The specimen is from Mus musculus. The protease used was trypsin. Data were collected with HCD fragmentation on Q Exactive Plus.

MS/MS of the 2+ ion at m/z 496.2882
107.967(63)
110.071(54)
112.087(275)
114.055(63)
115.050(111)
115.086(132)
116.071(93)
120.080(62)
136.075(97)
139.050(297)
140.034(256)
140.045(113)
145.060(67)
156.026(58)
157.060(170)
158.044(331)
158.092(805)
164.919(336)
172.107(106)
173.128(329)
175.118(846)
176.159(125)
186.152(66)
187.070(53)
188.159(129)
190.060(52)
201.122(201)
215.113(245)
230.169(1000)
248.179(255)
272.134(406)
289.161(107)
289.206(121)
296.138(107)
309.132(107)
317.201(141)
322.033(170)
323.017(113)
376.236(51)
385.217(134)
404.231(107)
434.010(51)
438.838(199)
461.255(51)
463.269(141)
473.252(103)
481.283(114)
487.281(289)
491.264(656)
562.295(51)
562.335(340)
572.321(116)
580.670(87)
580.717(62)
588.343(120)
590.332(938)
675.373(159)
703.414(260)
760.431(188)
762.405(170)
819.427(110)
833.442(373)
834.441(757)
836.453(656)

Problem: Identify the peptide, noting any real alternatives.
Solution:
1. (tmt)-SSSVLGGR [0.99]

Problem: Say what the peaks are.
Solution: 112.09 immonium R-NH3 | 115.05 internal-GG | 158.09 y1-NH3+ | 175.12 y1+ | 215.11 y2-NH3+ | 230.17 intact tag | 272.13 y3-NH3+ | 289.16 y3+ | 289.21 a1+ | 317.20 b1+ | 376.24 a2+ | 385.22 y4-NH3+ | 404.23 b2+ | 463.27 a3+ | 473.25 b3-H2O+ | 487.28 parent-H2O++ | 491.26 b3+ | 562.34 a4+ | 572.32 b4-H2O+ | 588.34 y6+ | 590.33 b4+ | 675.37 y7+ | 703.41 b5+ | 760.43 b6+

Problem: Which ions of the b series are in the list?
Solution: b1, b2, b3, b4, b5 and b6.

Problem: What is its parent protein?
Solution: RAS guanyl-releasing protein 2 (Rasgrp2, Q9QUG9), residues 487 to 494.